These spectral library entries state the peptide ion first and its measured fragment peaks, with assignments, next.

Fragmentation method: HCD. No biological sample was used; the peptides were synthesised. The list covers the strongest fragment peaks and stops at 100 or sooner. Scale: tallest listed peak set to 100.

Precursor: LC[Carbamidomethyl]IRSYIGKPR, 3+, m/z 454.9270
[978.518,1.6]
[963.512,1.1] "b8+"
[906.480,1.1] "b7+"
[878.496,1.6] "a7+"
[820.469,3.0] "y7+"
[793.403,14.0] "b6+"
[765.407,6.0] "a6+"
[733.438,1.2] "y6+"
[680.319,2.2]
[652.322,1.9]
[630.338,3.6] "b5+"
[625.345,100.0] "y10++"
[616.833,11.2] "y10-NH3++"
[616.340,1.7] "y10-H2O++"
[608.321,1.1]
[570.372,7.6] "y5+"
[558.810,2.2]
[545.330,46.8] "y9++"
[543.310,1.0] "b4+"
[536.818,3.6] "y9-NH3++"
[492.295,1.9]
[488.788,4.8] "y8++"
[480.275,1.3] "y8-NH3++"
[457.288,36.6] "y4+"
[440.258,2.4] "y4-NH3+"
[439.749,2.4]
[430.224,1.1] "int(C[Carbamidomethyl]IR)"
[417.233,1.7] "y10+++"
[400.267,2.2] "y3+"
[397.205,1.0] "b6++"
[383.207,14.5]
[374.201,1.4]
[326.665,1.3]
[285.689,1.9] "y5++"
[274.122,4.6] "b2+"
[272.172,9.3] "y2+"
[257.095,1.9]
[255.145,3.9] "y2-NH3+"
[246.127,3.9] "a2+"
[229.147,1.4] "y4++"
[212.139,1.2]
[186.124,1.9] "int(GK)"
[175.119,3.6] "y1+"
[157.133,1.8]
[136.076,2.6] "Imm-Y"
[133.043,1.1] "Imm-C(cam)"
[131.118,6.3]
[129.102,4.2]
Estimated confidence: very high, 99%

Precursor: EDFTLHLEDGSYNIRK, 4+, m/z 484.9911
[1081.534,3.5] "y9+"
[952.484,4.7] "y8+"
[853.401,2.8]
[838.447,2.9]
[837.460,4.6] "y7+"
[780.437,2.8] "y6+"
[773.407,6.2] "y13++"
[723.387,6.9] "y12++ isotope"
[722.882,6.8] "y12++"
[709.354,4.8]
[693.406,10.0] "y5+"
[676.375,3.0] "y5-NH3+"
[666.340,39.7] "y11++"
[657.330,3.7] "y11-H2O++"
[653.855,6.7]
[627.329,2.8]
[618.344,10.3]
[617.859,4.5]
[610.317,2.7]
[609.825,6.7]
[609.328,3.7]
[603.304,9.0] "y15+++"
[602.296,2.6]
[601.371,2.6]
[597.810,35.8] "y10++"
[597.654,2.9]
[595.322,2.7]
[589.314,3.1]
[588.801,2.8] "y10-H2O++"
[576.820,4.9]
[564.963,27.2] "y14+++"
[561.326,4.8]
[559.291,8.4]
[558.957,6.8]
[541.267,15.2] "y9++"
[532.263,7.7] "y9-H2O++"
[530.343,23.9] "y4+"
[529.309,2.6]
[519.269,4.4]
[515.940,68.6] "y13+++"
[513.319,9.0] "y4-NH3+"
[510.269,9.9]
[509.936,8.0]
[499.263,2.7] "int(FTLH)"
[495.217,3.3] "int(HLED)"
[482.258,45.6] "y12+++"
[476.745,17.1] "y8++"
[476.585,3.2]
[476.241,14.5]
[475.987,9.4]
[475.182,7.1] "b4-H2O+"
[471.731,3.2]
[471.481,3.0]
[465.284,2.7] "int(TLHL)"
[462.763,3.1]
[457.172,6.5]
[444.562,65.5] "y11+++"
[438.558,4.3]
[429.174,5.2]
[424.224,6.4] "y14++++ isotope"
[423.973,6.2] "y14++++"
[419.233,21.9] "y7++"
[416.298,8.5] "y3+"
[390.722,4.8] "y6++"
[374.134,4.2] "b3-H2O+"
[352.198,9.2] "int(TLH)"
[347.206,7.7] "y5++"
[346.139,5.0]
[328.129,4.3]
[303.214,4.3] "y2+"
[265.674,3.3] "y4++"
[251.151,15.1] "int(LH)"
[249.123,6.4] "int(FT)"
[245.075,3.9] "b2+"
[243.134,3.7] "int(LE)"
[235.108,7.5]
[234.123,3.2]
[231.114,2.9] "int(FT-H2O)"
[227.066,14.7] "b2-H2O+"
[223.155,4.4] "int(LH-CO)"
[221.129,7.2] "int(FT-CO)"
[219.114,2.8]
[218.060,2.9]
[217.080,3.6] "a2+"
[215.139,7.6] "int(TL)"
[204.134,2.6]
[199.181,2.8]
[199.072,12.1]
[191.118,4.5]
[187.144,13.0] "int(TL-CO)"
[181.061,14.8]
[176.107,2.8]
[166.061,2.6]
[155.082,3.2]
[147.113,6.2] "y1+"
[136.076,26.6] "Imm-Y"
[130.087,3.3] "y1-NH3+"
[129.103,11.9] "y1-H2O+"
[120.081,100.0] "Imm-F"
[110.072,9.4] "Imm-H"
Estimated confidence: very high, 99%

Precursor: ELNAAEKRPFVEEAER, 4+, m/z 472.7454
[976.470,14.1] "y8+"
[958.482,7.8]
[957.510,7.2]
[886.481,8.8]
[828.475,10.7]
[800.461,7.2]
[771.393,6.6]
[766.401,12.4] "y13++"
[758.421,7.5]
[757.436,16.2]
[732.362,7.6]
[730.878,25.3] "y12++"
[730.401,7.8]
[729.425,16.6]
[722.373,9.4] "y12-H2O++ isotope"
[721.872,7.3] "y12-H2O++"
[701.385,7.9]
[695.859,17.6] "y11++ isotope"
[695.359,16.0] "y11++"
[686.350,14.0] "y11-H2O++"
[673.384,6.0]
[658.369,14.6]
[633.283,36.7] "y5+"
[630.837,34.3] "y10++"
[628.399,10.0]
[621.831,7.7] "y10-H2O++"
[615.272,25.5] "y5-H2O+"
[605.341,22.3]
[597.264,10.3]
[596.830,8.3]
[569.806,8.8] "b10-H2O++"
[566.793,6.9] "y9++"
[555.807,22.8]
[547.298,13.5]
[538.792,11.1]
[529.331,9.1]
[514.931,7.6]
[504.241,61.7] "y4+"
[486.229,26.0] "y4-H2O+"
[485.279,6.3]
[484.769,7.2]
[481.242,7.5] "b5-H2O+"
[436.221,6.9]
[435.235,12.1]
[410.203,28.1] "b4-H2O+"
[400.744,9.5]
[375.199,82.2] "y3+"
[358.174,7.4] "y3-NH3+"
[339.166,68.6] "b3-H2O+"
[317.217,9.6]
[304.161,35.2] "y2+"
[302.209,9.4]
[287.136,6.7] "y2-NH3+"
[286.147,9.8] "y2-H2O+"
[269.123,10.8]
[258.146,9.0] "int(EK)"
[245.129,10.3] "int(PF)"
[244.166,21.8]
[241.082,6.8]
[240.134,11.6] "int(EK-H2O)"
[228.135,7.0] "int(LN)"
[227.102,10.7]
[226.155,7.5]
[226.119,10.0]
[225.123,17.8] "b2-H2O+"
[217.133,12.4] "int(PF-CO)"
[215.139,25.1] "a2+"
[207.113,6.0]
[201.121,8.1]
[201.086,16.1] "int(AE)"
[199.180,9.3]
[199.107,8.2]
[197.129,80.4]
[186.088,14.6] "int(NA)"
[183.113,8.9]
[183.077,6.0] "int(AE-H2O)"
[181.097,6.5]
[175.119,100.0] "y1+"
[173.129,8.1]
[173.092,16.7] "int(AE-CO)"
[171.113,5.9]
[169.134,6.1]
[159.093,5.9]
[158.092,34.3] "y1-NH3+"
[157.133,9.8]
[155.082,13.7]
[147.113,24.1]
[141.066,14.8]
[136.076,22.0]
[130.087,19.4]
[130.050,6.8]
[129.102,84.9]
[129.066,14.0]
[127.087,6.3]
[120.081,30.7] "Imm-F"
[116.071,8.9]
[115.087,14.9]
[113.071,6.2]
[112.087,6.9] "Imm-R-NH3"
[110.072,20.7]
Estimated confidence: very high, 99%

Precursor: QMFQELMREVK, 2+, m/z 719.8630
[1310.661,8.9] "y10+"
[1309.631,4.6]
[1292.633,5.3] "b10+"
[1282.628,5.2]
[1276.613,4.9]
[1275.593,5.2] "b10-NH3+"
[1274.613,4.5] "b10-H2O+"
[1265.604,4.9]
[1264.651,5.3]
[1247.594,7.2]
[1240.561,5.1]
[1212.550,5.0]
[1195.581,13.6]
[1194.566,6.7]
[1193.544,4.6] "b9+"
[1179.618,41.1] "y9+"
[1176.527,13.4] "b9-NH3+"
[1148.551,5.3]
[1112.501,5.3]
[1097.545,15.5]
[1051.525,5.5]
[1032.552,22.5] "y8+"
[1023.486,5.7]
[1015.536,8.0] "y8-NH3+"
[1014.546,5.7] "y8-H2O+"
[998.470,6.7]
[970.484,6.8]
[904.492,26.2] "y7+"
[887.473,6.0] "y7-NH3+"
[842.418,7.0]
[815.382,5.3]
[776.439,5.0]
[775.454,15.8] "y6+"
[711.353,100.0] "p-NH3++"
[710.857,59.9] "p-H2O++"
[702.348,18.4]
[701.362,6.6]
[691.848,4.6]
[691.392,4.9]
[688.316,38.1]
[687.860,10.5]
[687.350,25.4]
[679.337,5.0]
[675.327,8.2]
[666.857,4.5]
[662.363,19.7] "y5+"
[656.342,10.1]
[651.334,4.9]
[648.349,8.1]
[647.347,6.2]
[647.243,5.4] "b5-NH3+"
[646.819,11.0] "b10++"
[643.338,5.0]
[637.807,10.9] "b10-H2O++"
[624.312,6.9]
[606.782,9.6]
[590.315,21.8] "y9++"
[588.274,10.9] "b9-H2O++"
[586.346,10.0]
[584.806,38.2]
[575.275,4.5]
[558.350,7.0]
[545.281,4.7]
[531.330,7.5] "y4+"
[530.272,5.3]
[525.255,5.2]
[487.279,12.9]
[485.744,7.0]
[477.231,9.4]
[476.732,8.0]
[459.282,10.0]
[416.239,4.9]
[407.176,16.3] "b3+"
[405.180,6.1] "int(FQE)"
[390.151,7.1] "b3-NH3+"
[346.210,6.8]
[336.152,5.7]
[335.152,5.3]
[276.134,12.8] "int(FQ)"
[260.107,13.9] "b2+"
[258.109,5.0] "int(QE)"
[246.182,14.1] "y2+"
[244.167,5.5]
[243.116,46.2]
[242.097,13.1] "b2-H2O+"
[240.135,5.4]
[232.112,18.8] "a2+"
[214.100,6.5]
[199.145,4.6]
[184.108,19.4]
[178.221,7.4]
[175.119,16.1]
[171.149,14.3]
[167.081,9.0]
[147.113,32.6] "y1+"
[136.076,7.3]
[130.086,16.3] "y1-NH3+"
[129.102,55.2] "y1-H2O+"
[120.081,31.3] "Imm-F"
[101.071,11.2] "a1+"
Estimated confidence: very high, 99%

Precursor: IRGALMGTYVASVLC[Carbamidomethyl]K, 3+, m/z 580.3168
[1203.695,8.4]
[963.511,46.1] "b9+"
[958.470,8.1]
[945.504,9.7] "b9-H2O+"
[939.495,10.4] "y8+"
[935.516,18.9] "a9+"
[928.583,11.2]
[919.502,6.3]
[860.498,9.7]
[829.516,65.5]
[813.455,6.5]
[811.498,5.8]
[800.446,49.9] "b8+"
[788.360,7.3]
[782.437,50.6] "b8-H2O+"
[776.435,45.4] "y7+"
[772.453,15.5] "a8+"
[765.421,6.2]
[764.429,19.3]
[763.930,15.6]
[763.422,5.8]
[756.422,18.8]
[755.912,6.3]
[746.409,8.5]
[732.438,30.0]
[731.931,21.9]
[731.449,12.6]
[730.919,7.6]
[715.397,8.1]
[699.399,30.5] "b7+"
[683.896,7.5]
[683.408,20.1]
[677.365,98.0] "y6+"
[671.399,6.9] "a7+"
[669.392,5.9]
[659.351,6.0] "y6-H2O+"
[642.380,23.4] "b6+"
[617.362,9.6]
[614.377,8.3]
[606.328,45.6] "y5+"
[602.354,8.4]
[570.327,16.1]
[563.290,6.3]
[542.317,8.1]
[528.291,24.6]
[519.294,17.1] "y4+"
[511.336,23.4] "b5+"
[509.957,8.2]
[485.775,7.4]
[473.253,10.4] "b9-H2O++"
[468.257,6.8]
[459.256,38.7]
[456.258,8.2]
[451.237,6.7]
[420.228,40.6] "y3+"
[417.212,7.3]
[416.285,7.6]
[415.267,9.5]
[414.236,7.6]
[391.719,9.1] "b8-H2O++"
[388.725,8.4] "y7++"
[375.202,14.8]
[371.230,7.3] "int(ASVL)"
[318.145,7.3]
[307.143,55.4] "y2+"
[289.133,7.2] "y2-H2O+"
[276.134,33.4]
[274.122,10.1]
[270.145,17.7]
[260.196,8.6]
[258.145,21.3] "int(VAS)"
[247.144,22.2]
[244.165,10.5]
[243.134,6.2]
[242.149,7.6] "int(GAL)"
[240.135,18.6] "int(VAS-H2O)"
[235.144,10.8]
[233.165,6.5]
[229.118,6.0]
[226.155,5.9]
[219.149,57.3]
[215.140,9.6]
[211.144,9.5]
[201.123,23.4]
[200.140,7.7]
[199.181,14.8]
[197.129,6.2]
[189.087,7.0]
[185.165,9.3]
[183.149,11.6]
[175.119,13.0]
[173.129,33.4]
[171.113,11.2]
[147.113,28.1] "y1+"
[143.118,25.2]
[136.076,100.0] "Imm-Y"
[130.087,16.8] "y1-NH3+"
[129.103,51.9] "y1-H2O+"
[120.081,90.2]
[110.072,9.7]
Estimated confidence: very high, 99%

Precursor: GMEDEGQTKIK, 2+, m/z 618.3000
[1089.488,13.7] "b10+"
[1071.474,2.4] "b10-H2O+"
[1062.487,4.3]
[1047.532,76.1] "y9+"
[1033.469,3.6]
[1029.522,19.9] "y9-H2O+"
[1012.499,2.2]
[1011.514,2.2]
[1008.389,2.7]
[976.407,3.8] "b9+"
[918.489,76.4] "y8+"
[901.435,14.9]
[900.471,6.3] "y8-H2O+"
[883.416,7.4]
[873.425,2.0]
[848.309,4.1] "b8+"
[830.299,2.7] "b8-H2O+"
[803.462,47.6] "y7+"
[788.345,3.1]
[785.453,9.1] "y7-H2O+"
[772.386,8.5]
[754.377,2.4]
[747.252,2.9]
[674.420,64.3] "y6+"
[659.298,4.0]
[657.363,6.7]
[656.407,2.3] "y6-H2O+"
[642.238,4.9]
[641.291,2.3]
[639.350,2.6]
[609.798,15.0] "p-H2O++ isotope"
[609.296,13.0] "p-H2O++"
[600.783,8.8]
[600.378,2.2]
[599.392,2.4] "y5-H2O+"
[594.796,2.0]
[589.789,19.0] "y10++"
[586.288,4.5]
[585.830,3.2]
[577.293,2.3]
[562.181,5.1] "b5+"
[544.273,2.4]
[544.171,2.9] "b5-H2O+"
[541.193,2.3]
[531.204,5.8]
[528.315,7.1]
[525.755,2.4]
[524.269,38.3] "y9++"
[517.159,2.2]
[515.264,46.5] "y9-H2O++"
[510.304,2.0]
[506.255,5.5]
[489.340,22.9] "y4+"
[486.178,2.8]
[459.748,12.0] "y8++"
[433.139,11.2] "b4+"
[430.153,5.3]
[413.131,5.0]
[412.142,2.1]
[402.235,8.6] "y7++"
[397.219,3.0]
[393.230,8.6] "y7-H2O++"
[388.291,16.7] "y3+"
[376.117,4.0] "int(MED)"
[374.121,2.7] "int(EDE)"
[370.280,2.5] "y3-H2O+"
[356.110,5.0] "int(EDE-H2O)"
[343.235,2.5] "int(TKI)"
[337.711,2.6] "y6++"
[318.112,11.7] "b3+"
[304.163,2.2]
[302.098,3.3] "int(DEG)"
[300.102,2.8] "b3-H2O+"
[287.136,2.3] "int(GQT)"
[261.091,7.1] "int(ME)"
[260.197,22.4] "y2+"
[251.150,4.0]
[245.075,15.3] "int(ED)"
[242.186,2.8] "y2-H2O+"
[233.095,4.0] "int(ME-CO)"
[230.150,10.6] "int(TK)"
[227.066,8.0] "int(ED-H2O)"
[217.082,3.7] "int(ED-CO)"
[207.112,2.1]
[200.139,4.2]
[199.070,2.8]
[189.069,76.2] "b2+"
[187.109,2.6]
[187.071,3.1] "int(EG)"
[186.088,2.4] "int(GQ)"
[175.119,7.0]
[172.043,2.3]
[161.074,100.0] "a2+"
[159.113,2.1]
[147.113,35.8] "y1+"
[141.066,4.2]
[136.076,2.6]
[130.086,15.8] "y1-NH3+"
[129.102,27.3] "y1-H2O+"
[113.071,77.1]
Estimated confidence: very high, 99%